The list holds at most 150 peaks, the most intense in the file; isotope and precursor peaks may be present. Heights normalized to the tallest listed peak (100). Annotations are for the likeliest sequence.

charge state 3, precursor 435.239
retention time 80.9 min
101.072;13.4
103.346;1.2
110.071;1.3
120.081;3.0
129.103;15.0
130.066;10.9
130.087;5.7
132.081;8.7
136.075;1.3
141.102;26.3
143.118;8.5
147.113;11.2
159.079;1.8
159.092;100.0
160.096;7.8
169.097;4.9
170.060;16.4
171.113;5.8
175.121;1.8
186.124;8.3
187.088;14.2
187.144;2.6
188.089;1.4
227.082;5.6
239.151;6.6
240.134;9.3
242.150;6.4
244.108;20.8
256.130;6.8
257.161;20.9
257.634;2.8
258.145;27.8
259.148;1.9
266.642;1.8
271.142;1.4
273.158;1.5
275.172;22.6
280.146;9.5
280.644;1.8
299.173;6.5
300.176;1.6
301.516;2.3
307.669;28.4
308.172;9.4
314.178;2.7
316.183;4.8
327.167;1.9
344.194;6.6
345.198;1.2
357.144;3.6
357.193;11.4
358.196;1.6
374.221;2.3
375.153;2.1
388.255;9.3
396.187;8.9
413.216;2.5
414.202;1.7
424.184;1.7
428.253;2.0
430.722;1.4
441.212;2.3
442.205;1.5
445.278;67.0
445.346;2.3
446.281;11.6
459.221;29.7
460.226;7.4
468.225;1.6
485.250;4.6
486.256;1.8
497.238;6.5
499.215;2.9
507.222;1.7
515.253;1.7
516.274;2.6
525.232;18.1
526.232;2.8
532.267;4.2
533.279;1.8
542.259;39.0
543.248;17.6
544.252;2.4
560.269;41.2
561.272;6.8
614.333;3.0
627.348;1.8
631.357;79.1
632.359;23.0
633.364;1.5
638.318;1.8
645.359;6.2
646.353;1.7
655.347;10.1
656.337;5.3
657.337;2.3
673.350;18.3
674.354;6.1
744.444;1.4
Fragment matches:
101.072,immonium Q
129.103,y1-H2O
130.087,y1-NH3
143.118,internal-GI-CO
147.113,y1
159.092,immonium W
160.096,immonium W M+1
171.113,internal-GI
186.124,b1
242.150,internal-IQ
244.108,internal-WG
256.130,b2-NH3
257.161,y2-H2O
258.145,y2-NH3
259.148,y2-NH3 M+1
273.158,b2
275.172,y2
299.173,internal-GIQ
300.176,internal-GIQ M+1
307.669,y5-NH3²⁺
308.172,y5-NH3²⁺ M+1
316.183,y5²⁺
327.167,b3-NH3
344.194,b3
345.198,b3 M+1
357.193,internal-LWG
358.196,internal-LWG M+1
375.153,internal-SADT
388.255,y3
428.253,y4-NH3
441.212,b4-H2O
445.278,y4
446.281,y4 M+1
459.221,b4
460.226,b4 M+1
485.250,internal-WGIQ
486.256,internal-WGIQ M+1
542.259,b5-H2O
543.248,b5-NH3
544.252,b5-NH3 M+1
560.269,b5
561.272,b5 M+1
614.333,y5-NH3
631.357,y5
632.359,y5 M+1
633.364,y5 M+2
645.359,a6
655.347,b6-H2O
673.350,b6
674.354,b6 M+1
744.444,y6
Peptide call: (cam)-KSADTLWGIQK
Certainty: low
Also possible: K(cam)SADTLWGIQK (low)
Measured neutral mass: 1302.695 Da

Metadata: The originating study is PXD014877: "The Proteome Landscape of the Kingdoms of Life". Recorded for this sample: organism: Gallus gallus; fraction: high-pH fraction 7. Proteolysis: trypsin. MS instrument: Q Exactive | fragmentation: HCD.